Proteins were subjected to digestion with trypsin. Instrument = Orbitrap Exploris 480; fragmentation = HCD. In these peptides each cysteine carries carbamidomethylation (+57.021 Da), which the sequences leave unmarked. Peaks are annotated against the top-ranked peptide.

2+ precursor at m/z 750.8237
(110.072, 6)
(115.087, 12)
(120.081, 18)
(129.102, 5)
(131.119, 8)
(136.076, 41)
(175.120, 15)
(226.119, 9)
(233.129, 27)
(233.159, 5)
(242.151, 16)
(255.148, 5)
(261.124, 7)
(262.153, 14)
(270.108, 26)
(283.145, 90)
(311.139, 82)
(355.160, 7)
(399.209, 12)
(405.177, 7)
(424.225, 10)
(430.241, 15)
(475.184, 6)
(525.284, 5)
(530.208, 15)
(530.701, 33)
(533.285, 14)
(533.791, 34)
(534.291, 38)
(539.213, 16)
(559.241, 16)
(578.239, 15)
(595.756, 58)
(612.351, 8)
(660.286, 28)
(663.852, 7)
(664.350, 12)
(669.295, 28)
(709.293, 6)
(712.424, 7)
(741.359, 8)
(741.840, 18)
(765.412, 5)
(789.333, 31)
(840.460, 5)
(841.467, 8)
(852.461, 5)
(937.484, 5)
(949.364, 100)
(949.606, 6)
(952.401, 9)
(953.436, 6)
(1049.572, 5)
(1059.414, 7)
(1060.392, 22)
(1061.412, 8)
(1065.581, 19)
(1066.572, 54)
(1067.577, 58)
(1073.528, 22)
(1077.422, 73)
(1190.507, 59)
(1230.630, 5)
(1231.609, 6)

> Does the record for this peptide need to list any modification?
No reportable modification.

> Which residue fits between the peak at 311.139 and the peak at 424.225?
That is a gap of 113.086, so it matches leucine or isoleucine (L/I) (residue mass 113.084).

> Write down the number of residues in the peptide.
It has 11 residues.

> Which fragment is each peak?
y7 949.364, a2 283.145, b2 311.139, y8 1077.422, y9 1190.507, y9++ 595.756, Y immonium 136.076, y8-NH3++ 530.701, y6 789.333, y5 660.286, y10++ 669.295, y8-NH3 1060.392, F immonium 120.081, y8++ 539.213, y4 559.241, LQ internal 242.151, y8-H2O++ 530.208, y1 175.120, y2 262.153, y3 399.209, b3 424.225, y8-H2O 1059.414, y7++ 475.184, H immonium 110.072

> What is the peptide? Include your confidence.
YFLQCETCHSR
How sure: 99%